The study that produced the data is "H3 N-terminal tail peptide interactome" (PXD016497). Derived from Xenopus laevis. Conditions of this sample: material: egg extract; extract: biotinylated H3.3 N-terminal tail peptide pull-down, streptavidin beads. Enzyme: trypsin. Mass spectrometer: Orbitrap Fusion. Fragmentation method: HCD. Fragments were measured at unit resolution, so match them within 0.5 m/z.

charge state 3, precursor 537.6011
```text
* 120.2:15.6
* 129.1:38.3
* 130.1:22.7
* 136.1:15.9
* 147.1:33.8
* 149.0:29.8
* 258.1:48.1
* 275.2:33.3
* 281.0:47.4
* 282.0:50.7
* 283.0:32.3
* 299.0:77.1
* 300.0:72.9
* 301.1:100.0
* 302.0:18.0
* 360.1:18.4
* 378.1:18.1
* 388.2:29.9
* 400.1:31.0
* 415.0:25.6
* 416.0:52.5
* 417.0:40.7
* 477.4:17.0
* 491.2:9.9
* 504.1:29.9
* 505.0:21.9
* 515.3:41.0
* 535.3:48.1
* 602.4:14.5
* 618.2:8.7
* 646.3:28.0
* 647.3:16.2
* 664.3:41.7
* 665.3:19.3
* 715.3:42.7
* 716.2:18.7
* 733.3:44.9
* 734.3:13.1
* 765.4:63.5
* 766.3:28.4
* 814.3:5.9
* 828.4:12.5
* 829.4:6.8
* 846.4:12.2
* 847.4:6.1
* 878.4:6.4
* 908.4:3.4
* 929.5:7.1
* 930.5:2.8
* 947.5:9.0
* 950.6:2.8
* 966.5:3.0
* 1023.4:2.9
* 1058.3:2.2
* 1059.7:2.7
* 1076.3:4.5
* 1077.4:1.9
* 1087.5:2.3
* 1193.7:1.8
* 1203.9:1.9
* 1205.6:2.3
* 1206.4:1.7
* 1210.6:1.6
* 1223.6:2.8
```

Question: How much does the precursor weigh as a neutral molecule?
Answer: 1609.781 Da [(m/z − 1.00728) × 3].

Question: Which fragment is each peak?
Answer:
| m/z | ion |
|---|---|
| 147.1 | y1 |
| 275.2 | y2 |
| 388.2 | y3 |
| 535.3 | y4 |
| 664.3 | y5 |
| 765.4 | y6 |
| 878.4 | y7 |
| 301.1 | b2 |
| 400.1 | b3 |
| 515.3 | b4 |
| 646.3 | b5 |
| 733.3 | b6 |
| 846.4 | b7 |
| 1076.3 | b9 |
| 1223.6 | b10 |
| 129.1 | y1-H2O |
| 828.4 | b7-H2O |
| 929.5 | b8-H2O |
| 1058.3 | b9-H2O |
| 618.2 | a5 |
| 258.1 | b4(2+) or y2-NH3 |
| 715.3 | b6-H2O or y12-H2O(2+) |
| 947.5 | b8 or y8-H2O |
| 120.2 | immonium F |
| 136.1 | immonium Y |
| 665.3 | y5 M+1 |
| 734.3 | b6 M+1 |
| 766.3 | y6 M+1 |
| 829.4 | b7-H2O M+1 |
| 847.4 | b7 M+1 |
| 930.5 | b8-H2O M+1 |
| 1077.4 | b9 M+1 |

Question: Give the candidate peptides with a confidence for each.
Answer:
- YHVDMSLTEFIQK (0.99)

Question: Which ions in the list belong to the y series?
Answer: y1, y2, y3, y4, y5, y6 and y7.

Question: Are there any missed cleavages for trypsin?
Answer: No missed sites.

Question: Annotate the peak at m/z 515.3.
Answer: m/z 515.3 = b4; the first 4 residues (YHVD), charge 1+.

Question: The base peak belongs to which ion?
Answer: You are looking at b2 at m/z 301.1, which corresponds to the first 2 residues (YH), charge 1+.